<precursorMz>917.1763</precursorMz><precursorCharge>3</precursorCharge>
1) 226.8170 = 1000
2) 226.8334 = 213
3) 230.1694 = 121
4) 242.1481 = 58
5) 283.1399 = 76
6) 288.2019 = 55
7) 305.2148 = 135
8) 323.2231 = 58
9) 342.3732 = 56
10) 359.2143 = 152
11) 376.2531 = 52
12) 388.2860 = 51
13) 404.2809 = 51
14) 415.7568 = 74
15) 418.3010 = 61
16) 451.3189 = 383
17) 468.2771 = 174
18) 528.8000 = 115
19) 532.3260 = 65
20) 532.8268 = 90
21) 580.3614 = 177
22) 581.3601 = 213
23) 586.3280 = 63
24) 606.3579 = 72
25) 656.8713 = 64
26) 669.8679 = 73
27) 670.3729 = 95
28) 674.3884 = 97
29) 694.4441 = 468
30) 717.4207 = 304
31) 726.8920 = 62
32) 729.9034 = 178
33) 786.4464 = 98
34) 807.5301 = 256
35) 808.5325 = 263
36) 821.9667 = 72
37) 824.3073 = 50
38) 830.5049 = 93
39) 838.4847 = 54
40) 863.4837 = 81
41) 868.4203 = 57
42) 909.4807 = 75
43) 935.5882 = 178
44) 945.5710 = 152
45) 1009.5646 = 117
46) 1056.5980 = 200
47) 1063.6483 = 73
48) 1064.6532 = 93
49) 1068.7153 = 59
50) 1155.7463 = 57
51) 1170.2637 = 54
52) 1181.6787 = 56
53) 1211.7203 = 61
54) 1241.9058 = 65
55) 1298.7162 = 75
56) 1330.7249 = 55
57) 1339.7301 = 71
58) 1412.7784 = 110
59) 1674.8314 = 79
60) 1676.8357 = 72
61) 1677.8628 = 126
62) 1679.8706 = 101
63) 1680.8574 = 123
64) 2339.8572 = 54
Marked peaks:
y1+	451.32
y2+	580.36
y3+	717.42
y3++	359.21
y4+	830.50
y4++	415.76
y6+	1056.60
y6++	528.80
y9++	669.87
y10++	726.89
b1+	468.28
b2+	581.36
b3+	694.44
b4+	807.53
b5+	935.59
b6+	1063.65
int NPA	283.14
whole tag	305.21
y9++ iso1	670.37
b4+ iso1	808.53
b6+ iso1	1064.65
Interpretation: [TMTpro]-YLLLQQFSNPANPEIHEK[TMTpro]
Est. probability: 99%
Molecular formula: C114[13C]14H199N27[15N]4O35; Error: -0.9 ppm; Explained intensity: 46%; Measured neutral mass: 2748.507 Da

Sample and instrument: Peptides were generated by digestion with trypsin. Data were collected on Orbitrap Fusion Lumos.